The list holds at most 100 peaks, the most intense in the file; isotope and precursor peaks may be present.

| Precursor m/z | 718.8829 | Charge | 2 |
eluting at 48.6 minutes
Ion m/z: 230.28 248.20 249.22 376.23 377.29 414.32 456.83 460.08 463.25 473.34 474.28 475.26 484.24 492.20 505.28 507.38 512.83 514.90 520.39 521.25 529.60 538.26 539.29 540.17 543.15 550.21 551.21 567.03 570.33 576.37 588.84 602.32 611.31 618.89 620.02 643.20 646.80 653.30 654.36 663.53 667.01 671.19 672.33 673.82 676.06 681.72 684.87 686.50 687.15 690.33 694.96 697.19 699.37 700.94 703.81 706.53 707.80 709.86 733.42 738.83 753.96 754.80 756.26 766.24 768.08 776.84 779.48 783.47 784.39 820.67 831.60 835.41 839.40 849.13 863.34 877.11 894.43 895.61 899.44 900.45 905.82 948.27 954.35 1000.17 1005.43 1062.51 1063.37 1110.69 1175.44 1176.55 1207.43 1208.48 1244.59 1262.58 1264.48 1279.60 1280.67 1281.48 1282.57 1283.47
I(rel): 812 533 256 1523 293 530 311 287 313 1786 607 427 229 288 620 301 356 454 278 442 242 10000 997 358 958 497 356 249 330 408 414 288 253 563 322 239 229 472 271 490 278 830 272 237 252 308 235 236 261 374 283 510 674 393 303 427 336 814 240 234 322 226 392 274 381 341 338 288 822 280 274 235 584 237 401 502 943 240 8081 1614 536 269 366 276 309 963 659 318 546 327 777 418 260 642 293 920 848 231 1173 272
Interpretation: [+229.1629]-PSEQLDYLSR
P(correct): 99%
Modifications: a TMT 6/10/11-plex tag on the N-terminus; Chemical formula: C60[13C]4H102N15[15N]O21; Calculated monoisotopic mass: 1435.7510 Da; Explained intensity: 46%; Bond coverage: 7 of 9; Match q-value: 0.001; Precursor neutral mass: 1435.751 Da; Residues the ladder does not order: P1-S2, L8-S9
Fragment matches:
538.26 y4
899.44 b6
900.45 b6 isotope
539.29 y4 isotope
1062.51 b7
543.15 b3
894.43 y7
671.19 b4
784.39 b5
709.86 parent-H2O²⁺
1063.37 b7 isotope
1262.58 b9
414.32 b2
521.25 y4-NH3
1005.43 y8-H2O
672.33 b4 isotope
1244.59 b9-H2O
895.61 y7 isotope

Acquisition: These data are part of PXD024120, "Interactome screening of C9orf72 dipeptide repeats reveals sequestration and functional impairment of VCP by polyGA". Source species: Homo sapiens. Sample conditions: strain: HEK293T; material: cells; extract: streptavidin pull-down of biotinylated proteins; mixed conditions: BioID2 alone, BioID2-polyGP, -polyGA, -polyPA, -polyGR, -polyPR, pools. The sample was digested using trypsin. Acquired on Orbitrap Fusion Lumos with CID. Fragment masses are of low resolution, good to about 0.5 m/z.